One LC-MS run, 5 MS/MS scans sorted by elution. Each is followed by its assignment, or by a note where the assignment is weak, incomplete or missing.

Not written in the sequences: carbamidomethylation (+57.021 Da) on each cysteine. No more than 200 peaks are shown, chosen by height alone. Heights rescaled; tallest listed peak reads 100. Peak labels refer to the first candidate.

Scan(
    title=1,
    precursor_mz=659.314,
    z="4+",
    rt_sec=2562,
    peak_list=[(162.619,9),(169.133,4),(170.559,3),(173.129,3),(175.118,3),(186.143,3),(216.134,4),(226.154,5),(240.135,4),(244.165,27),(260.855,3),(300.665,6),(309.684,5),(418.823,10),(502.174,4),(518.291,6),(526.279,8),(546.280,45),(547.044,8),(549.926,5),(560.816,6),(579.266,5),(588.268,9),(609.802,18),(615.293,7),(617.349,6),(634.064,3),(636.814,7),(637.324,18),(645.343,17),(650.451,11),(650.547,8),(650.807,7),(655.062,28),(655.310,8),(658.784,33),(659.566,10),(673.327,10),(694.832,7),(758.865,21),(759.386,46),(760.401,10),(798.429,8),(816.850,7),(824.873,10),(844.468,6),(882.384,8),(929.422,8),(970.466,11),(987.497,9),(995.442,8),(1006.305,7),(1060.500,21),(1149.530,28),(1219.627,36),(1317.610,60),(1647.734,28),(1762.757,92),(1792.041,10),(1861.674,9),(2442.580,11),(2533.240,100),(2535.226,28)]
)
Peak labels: 244.165 (y2) | 636.814 (y10++) | 758.865 (y12++) | 1647.734 (y13) | 549.926 (y13+++) | 1762.757 (y14) | 588.268 (y14+++) | 995.442 (y16++) | 546.280 (b5) | 645.343 (b6) | 759.386 (b7) | 987.497 (b9) | 226.154 (y2-H2O) | 929.422 (y15-H2O++) | 970.466 (b9-NH3) | 615.293 (b11-H2O++) | 617.349 (a6) | 655.062 (precursor-NH3++++) | 1317.610 (precursor++) | 655.310 (precursor-NH3++++ isotope)
ID: FRGGQVNLDMEDHRDEDFTKPK
Reliability: probable, 90%
Also possible: none found
Mods: none
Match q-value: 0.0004
Residues the ladder does not order: F1-Q5, E11-D12, H13-K20, P21-K22

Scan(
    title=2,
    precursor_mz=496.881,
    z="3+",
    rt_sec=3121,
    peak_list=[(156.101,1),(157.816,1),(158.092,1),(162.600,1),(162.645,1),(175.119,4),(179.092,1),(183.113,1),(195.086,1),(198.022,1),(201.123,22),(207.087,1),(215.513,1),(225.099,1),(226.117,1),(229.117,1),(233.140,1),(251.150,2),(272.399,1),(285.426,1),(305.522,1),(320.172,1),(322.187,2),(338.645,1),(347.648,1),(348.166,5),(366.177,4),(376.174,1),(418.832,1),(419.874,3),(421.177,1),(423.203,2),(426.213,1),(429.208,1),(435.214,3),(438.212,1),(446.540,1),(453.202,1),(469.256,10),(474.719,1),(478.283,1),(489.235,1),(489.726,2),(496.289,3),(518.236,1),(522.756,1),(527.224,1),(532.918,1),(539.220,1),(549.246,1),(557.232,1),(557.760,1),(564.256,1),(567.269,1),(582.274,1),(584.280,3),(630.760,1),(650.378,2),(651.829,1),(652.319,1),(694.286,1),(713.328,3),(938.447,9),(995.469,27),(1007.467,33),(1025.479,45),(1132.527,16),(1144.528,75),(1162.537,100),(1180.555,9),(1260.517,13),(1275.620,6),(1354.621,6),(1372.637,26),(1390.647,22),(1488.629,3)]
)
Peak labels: 175.119 (y1) | 322.187 (y2) | 469.256 (y3) | 584.280 (y4) | 713.328 (y5) | 435.214 (y6++) | 1260.517 (y9) | 630.760 (y9++) | 229.117 (b2) | 366.177 (b3) | 453.202 (b4) | 158.092 (y1-NH3) | 426.213 (y6-H2O++) | 938.447 (y7-H3PO4) | 1025.479 (y8-H3PO4) | 1162.537 (y9-H3PO4) | 1275.620 (y10-H3PO4) | 348.166 (b3-H2O) | 201.123 (a2) | 1488.629 (precursor) | 207.087 (int HS-H2O) | 225.099 (int HS) | 251.150 (int LH)
ID: DLHSS[Phospho]REDFFR
Reliability: probable, 90%
Also possible: DLHS[Phospho]SREDFFR [unlikely, 5%]
The site of the modification is ambiguous.
Mods: phosphorylation on S5
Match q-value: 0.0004
Residues the ladder does not order: D1-L2

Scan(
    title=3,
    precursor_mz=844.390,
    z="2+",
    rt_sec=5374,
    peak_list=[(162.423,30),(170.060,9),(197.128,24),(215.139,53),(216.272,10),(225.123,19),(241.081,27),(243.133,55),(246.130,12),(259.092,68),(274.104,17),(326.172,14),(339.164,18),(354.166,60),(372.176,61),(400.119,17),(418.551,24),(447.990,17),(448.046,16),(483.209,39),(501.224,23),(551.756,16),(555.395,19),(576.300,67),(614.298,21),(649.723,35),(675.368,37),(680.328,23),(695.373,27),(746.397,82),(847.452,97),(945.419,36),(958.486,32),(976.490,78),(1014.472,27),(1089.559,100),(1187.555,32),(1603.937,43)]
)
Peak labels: 945.419 (y9) | 1187.555 (y11) | 243.133 (b2) | 372.176 (b3) | 501.224 (b4) | 614.298 (b5) | 576.300 (y6-H3PO4) | 675.368 (y7-H3PO4) | 746.397 (y8-H3PO4) | 847.452 (y9-H3PO4) | 976.490 (y10-H3PO4) | 1089.559 (y11-H3PO4) | 225.123 (b2-H2O) | 354.166 (b3-H2O) | 483.209 (b4-H2O) | 215.139 (a2) | 241.081 (int EE-H2O) | 259.092 (int EE)
ID: ELEELETAVSATS[Phospho]TK
Reliability: unlikely, 35%
Also possible: ELEELETAVSATST[Phospho]K [unlikely, 25%]; ELEELETAVS[Phospho]ATSTK [unlikely, 25%]; ELEELETAVSAT[Phospho]STK [unlikely, 10%]
The site of the modification is ambiguous.

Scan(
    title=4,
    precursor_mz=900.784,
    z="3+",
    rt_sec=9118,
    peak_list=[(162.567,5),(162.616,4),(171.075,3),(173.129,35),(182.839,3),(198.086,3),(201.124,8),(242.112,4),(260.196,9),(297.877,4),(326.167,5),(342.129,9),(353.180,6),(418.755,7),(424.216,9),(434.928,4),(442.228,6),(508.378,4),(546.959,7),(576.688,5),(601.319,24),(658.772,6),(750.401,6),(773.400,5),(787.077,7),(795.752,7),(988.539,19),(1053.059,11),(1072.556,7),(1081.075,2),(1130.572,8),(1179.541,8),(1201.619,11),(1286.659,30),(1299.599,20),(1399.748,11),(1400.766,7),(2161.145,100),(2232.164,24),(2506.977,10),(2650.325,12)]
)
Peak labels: 260.196 (y2) | 601.319 (y5) | 773.400 (y7) | 1130.572 (y10) | 1286.659 (y12) | 1399.748 (y13) | 2161.145 (y20) | 1081.075 (y20++) | 2232.164 (y21) | 201.124 (b2) | 1072.556 (y20-NH3++) | 1201.619 (y23-H3PO4++) | 442.228 (b5-H3PO4) | 173.129 (a2) | 342.129 (int PED)
ID: SLS[Phospho]TAGESLYLVLGVDKNTAPEDIK
Reliability: possible, 55%
Also possible: SLST[Phospho]AGESLYLVLGVDKNTAPEDIK [unlikely, 30%]
The site of the modification is ambiguous.

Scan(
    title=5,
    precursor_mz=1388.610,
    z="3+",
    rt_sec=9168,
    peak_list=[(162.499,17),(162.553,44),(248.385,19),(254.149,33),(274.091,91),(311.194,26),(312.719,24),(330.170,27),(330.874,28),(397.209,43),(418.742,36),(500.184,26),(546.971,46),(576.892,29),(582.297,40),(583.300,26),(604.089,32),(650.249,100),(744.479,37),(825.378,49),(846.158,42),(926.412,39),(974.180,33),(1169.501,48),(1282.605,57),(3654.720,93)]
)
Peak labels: 397.209 (y3) | 582.297 (y5) | 825.378 (y7) | 926.412 (y8) | 1169.501 (y10) | 1282.605 (y11) | 254.149 (b3-H2O) | 330.170 (int ISE) | 583.300 (y5 isotope)
ID: ATVISEIPS[Phospho]HDAMVTLDEVSEGEEDFLNETNEGQYSK
Reliability: unlikely, 15%
Also possible: ATVIS[Phospho]EIPSHDAMVTLDEVSEGEEDFLNETNEGQYSK [unlikely, 15%]; ATVISEIPSHDAMVTLDEVS[Phospho]EGEEDFLNETNEGQYSK [unlikely, 10%]; ATVISEIPSHDAMVT[Phospho]LDEVSEGEEDFLNETNEGQYSK [unlikely, 10%]
The site of the modification is ambiguous.

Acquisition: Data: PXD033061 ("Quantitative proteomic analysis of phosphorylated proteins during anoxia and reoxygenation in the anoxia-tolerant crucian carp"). organism=Carassius carassius. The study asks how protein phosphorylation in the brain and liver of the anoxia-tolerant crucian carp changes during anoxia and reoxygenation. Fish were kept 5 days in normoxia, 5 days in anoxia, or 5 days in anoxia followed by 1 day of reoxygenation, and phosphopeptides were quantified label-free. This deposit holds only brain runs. Sample details: material: brain; extract: phosphopeptides (TiO2 enrichment). Enzyme used for proteolysis: trypsin. The measurements were made on Q Exactive.